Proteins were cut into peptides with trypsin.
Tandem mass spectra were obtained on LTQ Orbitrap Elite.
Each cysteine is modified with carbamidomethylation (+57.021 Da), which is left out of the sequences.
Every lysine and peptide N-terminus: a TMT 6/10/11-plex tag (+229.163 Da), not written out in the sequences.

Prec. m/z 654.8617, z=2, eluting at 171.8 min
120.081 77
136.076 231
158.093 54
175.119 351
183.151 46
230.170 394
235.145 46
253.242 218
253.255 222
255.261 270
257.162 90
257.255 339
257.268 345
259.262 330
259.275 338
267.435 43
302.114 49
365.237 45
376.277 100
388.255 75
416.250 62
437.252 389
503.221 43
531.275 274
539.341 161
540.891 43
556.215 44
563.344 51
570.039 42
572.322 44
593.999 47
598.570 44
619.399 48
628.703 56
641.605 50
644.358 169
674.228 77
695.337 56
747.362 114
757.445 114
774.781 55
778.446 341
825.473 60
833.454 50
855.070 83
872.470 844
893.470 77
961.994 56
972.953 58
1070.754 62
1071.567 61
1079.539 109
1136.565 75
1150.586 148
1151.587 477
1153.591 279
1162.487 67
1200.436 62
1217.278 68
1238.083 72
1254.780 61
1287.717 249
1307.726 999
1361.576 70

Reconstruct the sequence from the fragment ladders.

From precursor m/z 654.8617 and charge 2+, the neutral mass comes to 1307.709 Da.

From the C-terminus, the y series, with water plus one proton (19.018) as its origin:
y1 175.119: +156.101 = R
y3 437.252: +262.133 = a gap that fits V + Y (order open)
y 778.446: +341.194 = an open gap
y 893.470: +115.024 = D
Difference between MH+ and the last y ion: 415.25 = W with the terminal +229.16

b ladder, starting at 1.007 for a proton, read from the N-terminus:
b1 416.250: +415.243 = W with the terminal +229.16
b2 531.275: +115.025 = D
b3 644.358: +113.083 = L/I
b4 757.445: +113.087 = L/I
b5 872.470: +115.025 = D
Delta mass, final b ion to full peptide (MH+ minus water): 418.24 = an open gap

Together the steps give WDLLD[262.133 Da]R, with each open stretch written as its mass. L is written for L/I.

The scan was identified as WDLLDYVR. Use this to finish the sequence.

262.133: YV, 262.132 by calculation
Total: 1307.708 Da calculated, 1307.709 Da from the precursor.

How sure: 99%
Fragment matches:
  872.47 b5
  230.17 tag ion
  437.25 y3
  175.12 y1
  778.45 y6
  531.28 b2
  136.08 imm. Y
  644.36 b3
  757.45 b4
  257.16 y2-NH3
  893.47 y7
  388.26 a1
  416.25 b1
  158.09 y1-NH3